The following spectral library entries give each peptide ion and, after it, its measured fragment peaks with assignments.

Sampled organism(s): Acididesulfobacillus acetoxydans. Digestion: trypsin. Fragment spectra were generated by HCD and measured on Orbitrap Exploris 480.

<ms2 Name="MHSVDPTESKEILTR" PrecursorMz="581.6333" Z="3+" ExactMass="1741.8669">
<data>
<pt moz="104.054" RelativeIntensity="0.193" ion="M immonium"/>
<pt moz="110.072" RelativeIntensity="0.250" ion="H immonium"/>
<pt moz="129.103" RelativeIntensity="0.935"/>
<pt moz="147.114" RelativeIntensity="0.105"/>
<pt moz="159.114" RelativeIntensity="0.085"/>
<pt moz="166.063" RelativeIntensity="0.081"/>
<pt moz="171.114" RelativeIntensity="0.150"/>
<pt moz="173.130" RelativeIntensity="0.176"/>
<pt moz="175.120" RelativeIntensity="0.264" ion="y1+"/>
<pt moz="187.146" RelativeIntensity="0.123"/>
<pt moz="201.125" RelativeIntensity="0.143"/>
<pt moz="216.135" RelativeIntensity="0.170" ion="int(SK)"/>
<pt moz="233.097" RelativeIntensity="0.090"/>
<pt moz="241.114" RelativeIntensity="0.118" ion="a2+"/>
<pt moz="251.152" RelativeIntensity="0.104"/>
<pt moz="252.082" RelativeIntensity="0.129"/>
<pt moz="269.108" RelativeIntensity="0.682" ion="b2+"/>
<pt moz="389.253" RelativeIntensity="0.089" ion="y3+"/>
<pt moz="439.202" RelativeIntensity="0.103"/>
<pt moz="462.192" RelativeIntensity="0.101"/>
<pt moz="468.195" RelativeIntensity="0.113"/>
<pt moz="469.217" RelativeIntensity="0.146"/>
<pt moz="476.701" RelativeIntensity="0.150"/>
<pt moz="481.273" RelativeIntensity="0.167"/>
<pt moz="502.339" RelativeIntensity="0.180" ion="y4+"/>
<pt moz="510.234" RelativeIntensity="0.094"/>
<pt moz="520.227" RelativeIntensity="0.101"/>
<pt moz="524.789" RelativeIntensity="0.165"/>
<pt moz="525.785" RelativeIntensity="0.162"/>
<pt moz="532.292" RelativeIntensity="0.086"/>
<pt moz="537.952" RelativeIntensity="0.241" ion="y14+++"/>
<pt moz="538.808" RelativeIntensity="0.104" ion="y9++"/>
<pt moz="554.351" RelativeIntensity="0.109"/>
<pt moz="570.240" RelativeIntensity="0.248" ion="b5+"/>
<pt moz="572.830" RelativeIntensity="0.138"/>
<pt moz="575.967" RelativeIntensity="0.211"/>
<pt moz="578.331" RelativeIntensity="0.130" ion="y10-H2O++"/>
<pt moz="587.332" RelativeIntensity="1.000" ion="y10++"/>
<pt moz="631.383" RelativeIntensity="0.391" ion="y5+"/>
<pt moz="642.385" RelativeIntensity="0.366"/>
<pt moz="644.843" RelativeIntensity="0.252" ion="y11++"/>
<pt moz="658.362" RelativeIntensity="0.117"/>
<pt moz="669.379" RelativeIntensity="0.116"/>
<pt moz="694.381" RelativeIntensity="0.109" ion="y12++"/>
<pt moz="699.854" RelativeIntensity="0.087"/>
<pt moz="707.891" RelativeIntensity="0.127"/>
<pt moz="737.894" RelativeIntensity="0.300" ion="y13++"/>
<pt moz="759.488" RelativeIntensity="0.085"/>
<pt moz="763.940" RelativeIntensity="0.101"/>
<pt moz="773.428" RelativeIntensity="0.158"/>
<pt moz="786.932" RelativeIntensity="0.251"/>
<pt moz="822.961" RelativeIntensity="0.100"/>
<pt moz="833.437" RelativeIntensity="0.201"/>
<pt moz="846.511" RelativeIntensity="0.192" ion="y7+"/>
<pt moz="848.454" RelativeIntensity="0.120"/>
<pt moz="849.444" RelativeIntensity="0.088"/>
<pt moz="901.514" RelativeIntensity="0.124"/>
<pt moz="922.472" RelativeIntensity="0.172"/>
<pt moz="932.451" RelativeIntensity="0.095"/>
<pt moz="961.543" RelativeIntensity="0.092"/>
<pt moz="975.550" RelativeIntensity="0.156" ion="y8+"/>
<pt moz="1048.562" RelativeIntensity="0.100"/>
<pt moz="1076.589" RelativeIntensity="0.099"/>
<pt moz="1173.657" RelativeIntensity="0.144" ion="y10+"/>
</data>
</ms2>
Estimated confidence: high